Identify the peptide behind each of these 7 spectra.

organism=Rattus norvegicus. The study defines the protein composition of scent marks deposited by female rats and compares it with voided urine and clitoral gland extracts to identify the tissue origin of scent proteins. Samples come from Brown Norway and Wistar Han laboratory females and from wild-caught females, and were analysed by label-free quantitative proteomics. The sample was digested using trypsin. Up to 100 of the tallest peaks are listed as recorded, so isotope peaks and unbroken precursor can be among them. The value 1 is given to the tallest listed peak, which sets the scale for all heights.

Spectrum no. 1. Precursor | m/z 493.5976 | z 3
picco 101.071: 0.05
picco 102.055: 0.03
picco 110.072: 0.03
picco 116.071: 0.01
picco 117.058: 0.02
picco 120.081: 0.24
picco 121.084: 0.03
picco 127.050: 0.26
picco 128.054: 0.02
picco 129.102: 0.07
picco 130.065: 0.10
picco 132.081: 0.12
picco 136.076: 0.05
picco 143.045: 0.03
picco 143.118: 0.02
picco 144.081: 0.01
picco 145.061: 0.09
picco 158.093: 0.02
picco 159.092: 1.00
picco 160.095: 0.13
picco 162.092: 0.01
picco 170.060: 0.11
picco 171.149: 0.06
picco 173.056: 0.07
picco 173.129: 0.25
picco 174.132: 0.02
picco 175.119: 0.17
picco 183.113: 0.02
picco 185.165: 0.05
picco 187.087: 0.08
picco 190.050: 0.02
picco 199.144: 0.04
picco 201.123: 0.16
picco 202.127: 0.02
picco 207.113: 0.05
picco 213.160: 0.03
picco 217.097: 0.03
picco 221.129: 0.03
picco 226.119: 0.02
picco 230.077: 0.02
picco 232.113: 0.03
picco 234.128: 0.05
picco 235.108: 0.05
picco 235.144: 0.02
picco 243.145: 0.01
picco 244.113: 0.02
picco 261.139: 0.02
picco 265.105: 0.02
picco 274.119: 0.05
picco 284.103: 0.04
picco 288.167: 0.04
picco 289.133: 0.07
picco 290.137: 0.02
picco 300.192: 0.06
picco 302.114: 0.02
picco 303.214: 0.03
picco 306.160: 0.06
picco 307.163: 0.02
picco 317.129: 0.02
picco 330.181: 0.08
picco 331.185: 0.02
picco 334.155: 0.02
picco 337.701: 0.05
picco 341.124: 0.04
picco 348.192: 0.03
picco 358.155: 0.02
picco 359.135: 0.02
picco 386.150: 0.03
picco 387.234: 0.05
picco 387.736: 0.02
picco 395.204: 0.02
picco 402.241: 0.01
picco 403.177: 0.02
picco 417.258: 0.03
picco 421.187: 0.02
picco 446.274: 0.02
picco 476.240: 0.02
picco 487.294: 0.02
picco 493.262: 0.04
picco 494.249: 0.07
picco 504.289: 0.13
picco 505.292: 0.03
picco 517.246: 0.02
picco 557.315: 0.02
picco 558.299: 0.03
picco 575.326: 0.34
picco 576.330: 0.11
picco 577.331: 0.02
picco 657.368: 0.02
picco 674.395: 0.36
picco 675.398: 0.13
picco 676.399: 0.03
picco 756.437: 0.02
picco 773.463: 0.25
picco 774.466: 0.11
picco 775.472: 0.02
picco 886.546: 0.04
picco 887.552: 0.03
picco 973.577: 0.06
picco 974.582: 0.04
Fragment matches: imm(F) at 120.081, imm(F) isotope at 121.084, a2 at 145.061, y1-NH3 at 158.093, imm(W) at 159.092, imm(W) isotope at 160.095, int(VV-CO) at 171.149, b2 at 173.056, int(SI-CO) at 173.129, int(SI-CO) isotope at 174.132, y1 at 175.119, int(SI-H2O) at 183.113, int(IV-CO) at 185.165, int(VV) at 199.144, int(SI) at 201.123, int(SI) isotope at 202.127, int(FS-CO) at 207.113, int(IV) at 213.160, int(FS-H2O) at 217.097, int(FS) at 235.108, int(NK) at 243.145, int(DW-CO) at 274.119, y5++ at 288.167, int(SIV) at 300.192, int(DW) at 302.114, y2 at 303.214, int(WF-CO) at 306.160, int(WF-CO) isotope at 307.163, int(FSI-H2O) at 330.181, int(FSI-H2O) isotope at 331.185, int(WF) at 334.155, y6++ at 337.701, b3-H2O at 341.124, int(FSI) at 348.192, b3 at 359.135, y7++ at 387.234, y7++ isotope at 387.736, int(WFS-H2O) at 403.177, y3 at 417.258, int(WFS) at 421.187, y9++ at 487.294, y4 at 504.289, y4 isotope at 505.292, y5-H2O at 557.315, y5-NH3 at 558.299, y5 at 575.326, y5 isotope at 576.330, y5 2nd isotope at 577.331, y6-NH3 at 657.368, y6 at 674.395, y6 isotope at 675.398, y6 2nd isotope at 676.399, y7-NH3 at 756.437, y7 at 773.463, y7 isotope at 774.466, y7 2nd isotope at 775.472, y8 at 886.546, y8 isotope at 887.552, y9 at 973.577, y9 isotope at 974.582
First choice: GDWFSIVVASNKR
Conf.: 99%

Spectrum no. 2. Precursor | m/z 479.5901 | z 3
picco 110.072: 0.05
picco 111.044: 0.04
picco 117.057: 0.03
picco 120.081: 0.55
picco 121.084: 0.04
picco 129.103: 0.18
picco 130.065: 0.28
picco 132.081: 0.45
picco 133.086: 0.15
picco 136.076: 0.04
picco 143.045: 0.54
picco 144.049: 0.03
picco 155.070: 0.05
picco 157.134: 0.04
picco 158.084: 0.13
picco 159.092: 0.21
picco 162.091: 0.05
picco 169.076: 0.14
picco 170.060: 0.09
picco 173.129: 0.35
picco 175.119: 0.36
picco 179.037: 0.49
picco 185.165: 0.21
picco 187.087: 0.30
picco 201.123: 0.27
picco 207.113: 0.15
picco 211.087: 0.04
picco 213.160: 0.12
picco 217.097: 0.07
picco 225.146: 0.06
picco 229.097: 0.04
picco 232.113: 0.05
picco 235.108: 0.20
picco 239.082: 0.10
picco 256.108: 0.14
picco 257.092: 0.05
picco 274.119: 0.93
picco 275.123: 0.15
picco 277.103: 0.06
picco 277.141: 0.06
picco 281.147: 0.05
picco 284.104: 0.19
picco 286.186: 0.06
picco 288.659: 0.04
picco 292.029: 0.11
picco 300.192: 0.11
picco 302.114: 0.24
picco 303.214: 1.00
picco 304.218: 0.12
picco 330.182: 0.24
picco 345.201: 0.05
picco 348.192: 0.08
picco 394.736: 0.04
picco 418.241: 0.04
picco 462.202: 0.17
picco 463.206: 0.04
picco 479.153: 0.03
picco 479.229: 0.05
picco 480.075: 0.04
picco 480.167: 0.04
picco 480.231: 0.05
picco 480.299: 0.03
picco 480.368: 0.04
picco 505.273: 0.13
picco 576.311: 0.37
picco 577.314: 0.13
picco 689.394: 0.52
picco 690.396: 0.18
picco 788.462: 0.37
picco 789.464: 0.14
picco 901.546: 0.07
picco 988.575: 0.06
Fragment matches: imm(F) at 120.081, imm(F) isotope at 121.084, imm(W) at 159.092, int(SI-CO) at 173.129, y1 at 175.119, int(IV-CO) at 185.165, int(SI) at 201.123, int(FS-CO) at 207.113, int(IV) at 213.160, int(FS-H2O) at 217.097, int(FS) at 235.108, a2 at 274.119, a2 isotope at 275.123, b2-H2O at 284.104, y2-NH3 at 286.186, y5++ at 288.659, int(SIV) at 300.192, b2 at 302.114, y2 at 303.214, y2 isotope at 304.218, int(FSI-H2O) at 330.182, y6++ at 345.201, int(FSI) at 348.192, y7++ at 394.736, y3 at 418.241, y4 at 505.273, y5 at 576.311, y5 isotope at 577.314, y6 at 689.394, y6 isotope at 690.396, y7 at 788.462, y7 isotope at 789.464, y8 at 901.546, y9 at 988.575
First choice: DWFSIVLASDKR
Conf.: 99%

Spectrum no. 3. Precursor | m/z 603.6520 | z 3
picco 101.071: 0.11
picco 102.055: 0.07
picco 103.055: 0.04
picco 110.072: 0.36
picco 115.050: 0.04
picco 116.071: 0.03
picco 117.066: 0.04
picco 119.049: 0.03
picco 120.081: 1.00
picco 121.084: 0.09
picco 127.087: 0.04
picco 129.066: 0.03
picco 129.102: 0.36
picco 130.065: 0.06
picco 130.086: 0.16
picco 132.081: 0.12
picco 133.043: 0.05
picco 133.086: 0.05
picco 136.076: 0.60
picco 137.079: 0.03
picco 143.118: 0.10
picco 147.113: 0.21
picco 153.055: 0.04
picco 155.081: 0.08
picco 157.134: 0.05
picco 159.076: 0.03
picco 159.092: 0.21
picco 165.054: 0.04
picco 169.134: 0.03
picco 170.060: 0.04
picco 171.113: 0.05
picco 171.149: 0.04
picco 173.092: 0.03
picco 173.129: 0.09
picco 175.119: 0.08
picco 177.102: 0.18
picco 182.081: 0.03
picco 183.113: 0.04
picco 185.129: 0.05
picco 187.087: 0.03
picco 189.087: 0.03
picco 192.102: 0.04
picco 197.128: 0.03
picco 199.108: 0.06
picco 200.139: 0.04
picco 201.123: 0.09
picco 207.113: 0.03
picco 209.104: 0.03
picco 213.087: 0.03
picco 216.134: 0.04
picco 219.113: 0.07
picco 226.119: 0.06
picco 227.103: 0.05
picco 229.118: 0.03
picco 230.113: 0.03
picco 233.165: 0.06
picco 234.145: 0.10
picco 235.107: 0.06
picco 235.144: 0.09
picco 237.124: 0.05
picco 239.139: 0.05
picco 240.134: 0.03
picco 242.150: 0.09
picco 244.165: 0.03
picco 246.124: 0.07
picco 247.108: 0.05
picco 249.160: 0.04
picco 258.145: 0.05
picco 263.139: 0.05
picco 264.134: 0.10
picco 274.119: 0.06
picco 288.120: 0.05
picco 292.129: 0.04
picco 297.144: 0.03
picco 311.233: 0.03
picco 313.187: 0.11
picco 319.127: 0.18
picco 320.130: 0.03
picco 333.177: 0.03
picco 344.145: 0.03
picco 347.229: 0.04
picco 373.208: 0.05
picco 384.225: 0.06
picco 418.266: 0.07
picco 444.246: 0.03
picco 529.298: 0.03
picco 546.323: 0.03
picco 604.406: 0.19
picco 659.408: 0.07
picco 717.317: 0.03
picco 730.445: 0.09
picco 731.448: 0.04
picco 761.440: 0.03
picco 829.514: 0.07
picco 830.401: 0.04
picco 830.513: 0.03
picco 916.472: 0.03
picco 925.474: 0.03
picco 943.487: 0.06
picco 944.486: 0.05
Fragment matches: imm(Q) at 101.071, b2 at 115.050, imm(F) at 120.081, imm(F) isotope at 121.084, y1-H2O at 129.102, y1-NH3 at 130.086, y1 at 147.113, y4-NH3++ at 201.123, y2-H2O at 216.134, y2 at 234.145, int(GFS-H2O) at 274.119, int(GFS) at 292.129, int(ALQ) at 313.187, y3 at 347.229, int(ALQA) at 384.225, y4 at 418.266, y5-NH3 at 529.298, y5 at 546.323, y6 at 659.408, y7 at 730.445, y7 isotope at 731.448, y8 at 829.514, y8 isotope at 830.513
First choice: GGFSSTQDTVVALQALSK
Conf.: 99%

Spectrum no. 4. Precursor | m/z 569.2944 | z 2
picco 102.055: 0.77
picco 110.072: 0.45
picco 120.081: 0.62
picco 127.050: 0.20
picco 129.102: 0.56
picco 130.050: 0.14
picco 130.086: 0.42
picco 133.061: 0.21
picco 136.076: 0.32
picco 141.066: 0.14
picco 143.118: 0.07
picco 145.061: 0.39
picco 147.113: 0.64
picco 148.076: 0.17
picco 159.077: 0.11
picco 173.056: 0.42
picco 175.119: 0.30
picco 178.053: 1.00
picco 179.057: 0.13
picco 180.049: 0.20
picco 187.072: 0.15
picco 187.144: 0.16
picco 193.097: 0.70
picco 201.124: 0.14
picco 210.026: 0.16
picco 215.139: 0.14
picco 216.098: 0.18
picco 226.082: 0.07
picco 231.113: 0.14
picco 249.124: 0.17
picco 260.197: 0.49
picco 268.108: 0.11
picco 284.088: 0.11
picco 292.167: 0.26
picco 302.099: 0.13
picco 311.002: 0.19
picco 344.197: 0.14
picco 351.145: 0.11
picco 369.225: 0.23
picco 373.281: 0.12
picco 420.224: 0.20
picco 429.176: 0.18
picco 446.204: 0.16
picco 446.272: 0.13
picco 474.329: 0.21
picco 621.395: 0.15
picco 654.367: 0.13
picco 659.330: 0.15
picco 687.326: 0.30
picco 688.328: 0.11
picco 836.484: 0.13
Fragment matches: imm(E) at 102.055, imm(F) at 120.081, y1-H2O at 129.102, y1-NH3 at 130.086, a2 at 145.061, y1 at 147.113, b2 at 173.056, y2 at 260.197, b3-H2O at 284.088, b3 at 302.099, y3 at 373.281, y4 at 474.329, y5 at 621.395, y7 at 836.484
First choice: DGENTFTILK
Conf.: 99%

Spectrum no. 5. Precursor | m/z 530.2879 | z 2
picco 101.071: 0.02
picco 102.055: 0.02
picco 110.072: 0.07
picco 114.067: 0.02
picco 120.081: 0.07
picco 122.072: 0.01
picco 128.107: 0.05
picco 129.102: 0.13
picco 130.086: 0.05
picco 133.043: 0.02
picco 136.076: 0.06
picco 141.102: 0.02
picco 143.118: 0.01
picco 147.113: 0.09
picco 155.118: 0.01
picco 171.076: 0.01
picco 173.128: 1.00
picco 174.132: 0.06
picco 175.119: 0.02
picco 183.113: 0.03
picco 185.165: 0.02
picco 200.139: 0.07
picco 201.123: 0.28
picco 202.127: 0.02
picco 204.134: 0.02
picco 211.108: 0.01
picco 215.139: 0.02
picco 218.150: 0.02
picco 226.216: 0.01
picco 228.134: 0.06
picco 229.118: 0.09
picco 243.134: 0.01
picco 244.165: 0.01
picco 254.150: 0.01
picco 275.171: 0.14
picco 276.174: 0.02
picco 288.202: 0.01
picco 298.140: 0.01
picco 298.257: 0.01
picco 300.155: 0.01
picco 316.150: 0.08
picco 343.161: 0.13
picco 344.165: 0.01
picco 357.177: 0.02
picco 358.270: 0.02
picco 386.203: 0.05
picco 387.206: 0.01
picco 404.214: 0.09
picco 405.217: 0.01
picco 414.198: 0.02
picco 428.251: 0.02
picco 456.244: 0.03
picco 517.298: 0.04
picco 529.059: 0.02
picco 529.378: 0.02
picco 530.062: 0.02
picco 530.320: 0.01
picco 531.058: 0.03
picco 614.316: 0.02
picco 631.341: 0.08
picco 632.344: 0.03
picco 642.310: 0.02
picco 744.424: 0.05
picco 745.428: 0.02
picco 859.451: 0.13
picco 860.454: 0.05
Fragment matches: imm(E) at 102.055, y1-H2O at 129.102, y1-NH3 at 130.086, y1 at 147.113, a2 at 173.128, a2 isotope at 174.132, b2-H2O at 183.113, y2-H2O at 200.139, b2 at 201.123, b2 isotope at 202.127, int(IE-CO) at 215.139, y2 at 218.150, int(IN) at 228.134, int(LD) at 229.118, int(IE) at 243.134, y3 at 275.171, y3 isotope at 276.174, b3-H2O at 298.140, int(IEG) at 300.155, b3 at 316.150, int(DIN) at 343.161, int(DIN) isotope at 344.165, int(NIE) at 357.177, y4-H2O at 386.203, y4-H2O isotope at 387.206, y4 at 404.214, y4 isotope at 405.217, int(NIEG) at 414.198, int(LDIN) at 456.244, y5 at 517.298, y6-NH3 at 614.316, y6 at 631.341, y6 isotope at 632.344, y7 at 744.424, y7 isotope at 745.428, y8 at 859.451, y8 isotope at 860.454
First choice: SLDINIEGAK
Conf.: 99%

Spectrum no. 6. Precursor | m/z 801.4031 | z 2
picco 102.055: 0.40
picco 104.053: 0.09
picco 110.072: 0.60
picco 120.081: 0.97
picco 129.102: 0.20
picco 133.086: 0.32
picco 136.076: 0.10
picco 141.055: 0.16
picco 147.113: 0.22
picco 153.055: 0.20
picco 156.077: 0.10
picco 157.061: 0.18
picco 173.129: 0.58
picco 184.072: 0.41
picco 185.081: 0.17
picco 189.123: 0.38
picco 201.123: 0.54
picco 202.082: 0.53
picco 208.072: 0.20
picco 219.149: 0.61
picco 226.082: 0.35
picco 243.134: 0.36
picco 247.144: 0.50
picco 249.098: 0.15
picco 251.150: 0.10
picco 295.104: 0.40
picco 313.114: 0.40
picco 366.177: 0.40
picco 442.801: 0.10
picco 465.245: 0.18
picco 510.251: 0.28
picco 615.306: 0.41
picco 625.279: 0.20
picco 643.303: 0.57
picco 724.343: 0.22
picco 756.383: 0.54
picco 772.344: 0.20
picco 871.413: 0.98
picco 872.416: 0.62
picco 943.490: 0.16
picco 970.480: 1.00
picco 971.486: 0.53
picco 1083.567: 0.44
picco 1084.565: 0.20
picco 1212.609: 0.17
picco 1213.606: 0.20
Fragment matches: imm(E) at 102.055, imm(M) at 104.053, imm(H) at 110.072, imm(F) at 120.081, int(SL-CO) at 173.129, int(NS-H2O) at 184.072, y2 at 189.123, int(SL) at 201.123, int(NS) at 202.082, a2 at 219.149, int(LE) at 243.134, b2 at 247.144, int(HI) at 251.150, int(HID) at 366.177, int(HIDV) at 465.245, int(MQHI) at 510.251, a5 at 615.306, b5 at 643.303, b6 at 756.383, b7 at 871.413, b7 isotope at 872.416, b8 at 970.480, b8 isotope at 971.486, b9 at 1083.567, b9 isotope at 1084.565, b10 at 1212.609, b10 isotope at 1213.606
First choice: VFMQHIDVLENSLG
Conf.: 99%

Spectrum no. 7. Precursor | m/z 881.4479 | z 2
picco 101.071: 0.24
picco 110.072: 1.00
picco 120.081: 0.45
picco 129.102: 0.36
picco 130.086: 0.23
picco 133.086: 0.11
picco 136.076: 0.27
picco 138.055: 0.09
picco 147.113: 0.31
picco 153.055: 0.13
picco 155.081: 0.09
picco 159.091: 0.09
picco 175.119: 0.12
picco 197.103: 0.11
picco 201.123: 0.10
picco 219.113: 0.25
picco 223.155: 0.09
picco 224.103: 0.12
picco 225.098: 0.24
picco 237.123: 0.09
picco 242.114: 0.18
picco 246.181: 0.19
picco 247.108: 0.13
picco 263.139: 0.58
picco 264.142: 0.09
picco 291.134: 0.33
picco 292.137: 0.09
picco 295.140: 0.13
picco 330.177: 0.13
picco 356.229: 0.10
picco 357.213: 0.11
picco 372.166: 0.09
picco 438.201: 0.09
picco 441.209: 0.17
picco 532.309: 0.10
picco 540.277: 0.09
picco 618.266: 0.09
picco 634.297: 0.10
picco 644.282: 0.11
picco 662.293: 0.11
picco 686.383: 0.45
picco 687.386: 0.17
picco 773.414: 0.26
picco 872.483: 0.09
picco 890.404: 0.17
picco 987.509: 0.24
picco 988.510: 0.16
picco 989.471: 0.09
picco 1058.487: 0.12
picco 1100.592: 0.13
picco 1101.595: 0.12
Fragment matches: imm(Q) at 101.071, imm(H) at 110.072, imm(F) at 120.081, y1-H2O at 129.102, y1-NH3 at 130.086, imm(Y) at 136.076, y1 at 147.113, int(PG) at 155.081, int(SH-CO) at 197.103, int(SPG-H2O) at 224.103, int(SH) at 225.098, int(SPG) at 242.114, y2 at 246.181, a2 at 263.139, a2 isotope at 264.142, b2 at 291.134, b2 isotope at 292.137, y3-H2O at 356.229, y3-NH3 at 357.213, int(FSH) at 372.166, b3 at 438.201, int(PGSAQ) at 441.209, y5 at 532.309, int(PGSAQV) at 540.277, a5 at 634.297, b5-H2O at 644.282, b5 at 662.293, y7 at 686.383, y7 isotope at 687.386, y8 at 773.414, y9 at 872.483, b7 at 890.404, y10 at 987.509, y10 isotope at 988.510, b8 at 989.471, b9-H2O at 1058.487, y11 at 1100.592, y11 isotope at 1101.595
First choice: (+26.02)-TYFSHIDVSPGSAQVK
Conf.: 85%